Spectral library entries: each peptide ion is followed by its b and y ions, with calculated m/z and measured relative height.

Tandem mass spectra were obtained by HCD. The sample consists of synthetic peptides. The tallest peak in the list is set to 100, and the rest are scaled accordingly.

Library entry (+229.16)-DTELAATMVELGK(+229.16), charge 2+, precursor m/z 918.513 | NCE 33
	345.197	56 (b1)
	376.276	62 (y1)
	433.297	82 (y2)
	446.245	25 (b2)
	546.381	79 (y3)
	575.287	98 (b3)
	675.424	61 (y4)
	688.371	100 (b4)
	759.409	100 (b5)
	774.492	42 (y5)
	830.446	80 (b6)
	905.533	53 (y6)
	931.493	59 (b7)
	1006.580	64 (y7)
	1062.534	44 (b8)
	1077.618	67 (y8)
	1148.655	60 (y9)
	1161.602	35 (b9)
	1261.739	31 (y10)
	1290.645	58 (b10)
	1390.781	13 (y11)
	1403.729	19 (b11)
	1491.829	18 (y12)

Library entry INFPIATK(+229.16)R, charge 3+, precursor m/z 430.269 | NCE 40
	175.119	100 (y1)
	228.134	33 (b2)
	266.692	3 (y2^2)
	317.216	3 (y3^2)
	352.734	16 (y4^2)
	375.203	2 (b3)
	409.276	20 (y5^2)
	457.803	78 (y6^2)
	531.337	22 (y7^2)
	557.845	3 (b8^2)
	588.359	8 (y8^2)
	633.424	4 (y3)
	704.462	14 (y4)
	817.546	10 (y5)
	914.598	24 (y6)

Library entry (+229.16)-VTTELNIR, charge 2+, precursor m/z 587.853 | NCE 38
	175.119	100 (y1)
	288.203	15 (y2)
	329.239	52 (b1)
	402.246	7 (y3)
	430.286	20 (b2)
	515.330	47 (y4)
	531.334	22 (b3)
	644.373	7 (y5)
	660.377	100 (b4)
	745.420	12 (y6)
	773.461	39 (b5)
	846.468	43 (y7)
	887.504	41 (b6)